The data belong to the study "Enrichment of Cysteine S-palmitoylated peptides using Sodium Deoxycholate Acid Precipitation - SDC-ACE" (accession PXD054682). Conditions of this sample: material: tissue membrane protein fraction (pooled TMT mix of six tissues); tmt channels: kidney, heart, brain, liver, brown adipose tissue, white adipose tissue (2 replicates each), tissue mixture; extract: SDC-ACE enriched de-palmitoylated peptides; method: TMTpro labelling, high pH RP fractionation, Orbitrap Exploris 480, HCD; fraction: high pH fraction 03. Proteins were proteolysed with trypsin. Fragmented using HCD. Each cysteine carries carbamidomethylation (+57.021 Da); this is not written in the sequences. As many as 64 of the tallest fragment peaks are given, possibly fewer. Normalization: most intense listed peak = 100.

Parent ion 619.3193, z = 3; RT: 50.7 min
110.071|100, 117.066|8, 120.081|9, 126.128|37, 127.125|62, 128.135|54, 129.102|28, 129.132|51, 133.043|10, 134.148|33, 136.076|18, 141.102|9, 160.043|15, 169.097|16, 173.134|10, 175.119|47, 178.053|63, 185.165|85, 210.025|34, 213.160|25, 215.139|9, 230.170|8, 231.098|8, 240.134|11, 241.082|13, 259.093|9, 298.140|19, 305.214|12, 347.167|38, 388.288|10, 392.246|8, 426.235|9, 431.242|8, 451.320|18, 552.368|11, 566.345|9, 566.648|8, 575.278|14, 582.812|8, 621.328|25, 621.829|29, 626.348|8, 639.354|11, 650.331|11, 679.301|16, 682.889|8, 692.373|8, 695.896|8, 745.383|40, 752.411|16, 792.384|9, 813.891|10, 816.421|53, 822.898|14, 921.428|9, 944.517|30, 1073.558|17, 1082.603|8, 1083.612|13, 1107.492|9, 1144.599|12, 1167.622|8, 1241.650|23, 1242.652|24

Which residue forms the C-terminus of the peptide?
It is arginine (R).

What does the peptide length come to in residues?
18 residues in total.

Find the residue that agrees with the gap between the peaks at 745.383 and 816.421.
Taking the difference yields 71.038, in agreement with alanine (A), residue mass 71.037.

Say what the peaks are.
y1 = 175.119, y3 = 347.167, y5 = 575.278, y7 = 745.383, y8 = 816.421, y9 = 944.517, y10 = 1073.558, y11 = 1144.599, y12 = 1241.650, y12 2+ = 621.328, b2 = 213.160, y16-NH3 2+ = 813.891, a2 = 185.165, internal PAE = 298.140, internal PAEK = 426.235, y12 2+ 13C = 621.829, y12 13C = 1242.652

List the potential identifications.
VIEEGSPAEKAGLLDGDR
Confidence: 99%
Probably mixed in: MGEEICACIR/2 at m/z 619.77, with y5 = 679.301, y6 = 792.384, y7 = 921.428, y9 = 1107.492